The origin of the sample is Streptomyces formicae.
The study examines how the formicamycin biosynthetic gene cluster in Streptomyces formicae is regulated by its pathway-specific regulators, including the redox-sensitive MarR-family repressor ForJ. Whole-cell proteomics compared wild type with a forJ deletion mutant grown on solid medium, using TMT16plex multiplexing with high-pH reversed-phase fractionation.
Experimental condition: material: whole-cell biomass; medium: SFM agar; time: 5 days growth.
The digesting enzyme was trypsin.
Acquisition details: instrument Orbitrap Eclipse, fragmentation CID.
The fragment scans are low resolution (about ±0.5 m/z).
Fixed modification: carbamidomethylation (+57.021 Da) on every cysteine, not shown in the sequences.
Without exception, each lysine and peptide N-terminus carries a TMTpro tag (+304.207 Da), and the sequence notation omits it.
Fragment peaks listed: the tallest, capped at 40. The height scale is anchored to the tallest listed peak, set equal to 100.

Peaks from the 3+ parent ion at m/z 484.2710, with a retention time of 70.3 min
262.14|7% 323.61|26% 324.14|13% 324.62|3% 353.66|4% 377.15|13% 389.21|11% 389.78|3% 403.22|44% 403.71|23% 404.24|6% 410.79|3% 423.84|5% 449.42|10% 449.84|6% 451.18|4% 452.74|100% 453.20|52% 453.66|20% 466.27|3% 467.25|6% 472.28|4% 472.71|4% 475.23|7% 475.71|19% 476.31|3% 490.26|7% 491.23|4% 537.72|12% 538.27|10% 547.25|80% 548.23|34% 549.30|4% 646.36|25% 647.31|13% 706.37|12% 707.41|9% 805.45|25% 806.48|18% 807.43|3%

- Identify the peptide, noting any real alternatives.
  TWGGVVGIDSR
Reliability: 99%

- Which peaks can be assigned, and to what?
  y2 262.14 | y3 377.15 | y4 490.26 | y5 547.25 | y6 646.36 | y6^2 323.61 | b4 706.37 | b5 805.45 | b5^2 403.22 | b6^2 452.74 | b8^2 537.72 | y5 M+1 548.23 | y6 M+1 647.31

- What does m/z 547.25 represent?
  Identity of m/z 547.25: y5 - the last 5 residues (GIDSR), charge 1+.

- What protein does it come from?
  Tricorn protease homolog (KY5_2665c, A0A291Q885), residues 989 to 999.

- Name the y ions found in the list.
  y2, y3, y4, y5 and y6.